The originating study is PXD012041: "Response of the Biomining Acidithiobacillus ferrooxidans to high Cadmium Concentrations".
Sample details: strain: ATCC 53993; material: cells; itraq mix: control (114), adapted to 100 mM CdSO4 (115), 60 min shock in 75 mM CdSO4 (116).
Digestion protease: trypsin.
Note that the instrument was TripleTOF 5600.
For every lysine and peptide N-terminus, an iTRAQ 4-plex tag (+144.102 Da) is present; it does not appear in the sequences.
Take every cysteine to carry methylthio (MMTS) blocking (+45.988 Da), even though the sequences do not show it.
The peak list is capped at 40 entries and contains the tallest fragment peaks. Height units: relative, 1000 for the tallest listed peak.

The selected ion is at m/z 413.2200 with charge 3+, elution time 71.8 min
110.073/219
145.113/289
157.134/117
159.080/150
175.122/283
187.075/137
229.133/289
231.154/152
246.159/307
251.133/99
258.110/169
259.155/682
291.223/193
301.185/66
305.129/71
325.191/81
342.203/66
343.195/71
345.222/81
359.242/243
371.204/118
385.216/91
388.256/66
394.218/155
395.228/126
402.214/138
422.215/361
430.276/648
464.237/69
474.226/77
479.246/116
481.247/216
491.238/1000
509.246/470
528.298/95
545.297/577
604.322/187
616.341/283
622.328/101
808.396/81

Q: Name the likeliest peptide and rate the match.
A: NYSIADAIAR 0.99

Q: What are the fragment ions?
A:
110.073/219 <n/a>
145.113/289 <n/a>
157.134/117 <n/a>
159.080/150 <n/a>
175.122/283 <y1>
187.075/137 <n/a>
229.133/289 <y2-17>
231.154/152 <a1>
246.159/307 <y2>
251.133/99 <n/a>
258.110/169 <int(ADA)>
259.155/682 <b1>
291.223/193 <n/a>
301.185/66 <n/a>
305.129/71 <n/a>
325.191/81 <n/a>
342.203/66 <n/a>
343.195/71 <n/a>
345.222/81 <n/a>
359.242/243 <y3>
371.204/118 <n/a>
385.216/91 <n/a>
388.256/66 <n/a>
394.218/155 <a2>
395.228/126 <n/a>
402.214/138 <n/a>
422.215/361 <b2>
430.276/648 <y4>
464.237/69 <n/a>
474.226/77 <n/a>
479.246/116 <n/a>
481.247/216 <a3>
491.238/1000 <b3-18>
509.246/470 <b3>
528.298/95 <n/a>
545.297/577 <y5>
604.322/187 <b4-18>
616.341/283 <y6>
622.328/101 <b4>
808.396/81 <b6>

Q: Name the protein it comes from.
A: Leucine--tRNA ligase (leuS, A0A2W1K6E6), residues 56 to 65.

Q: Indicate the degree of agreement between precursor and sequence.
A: Expected m/z 413.2268; deviation -16.3 ppm.

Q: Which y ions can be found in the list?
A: y1, y2, y3, y4, y5 and y6.

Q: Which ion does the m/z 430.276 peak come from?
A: The annotation at m/z 430.276 is y4, which stands for the last 4 residues (AIAR), charge 1+.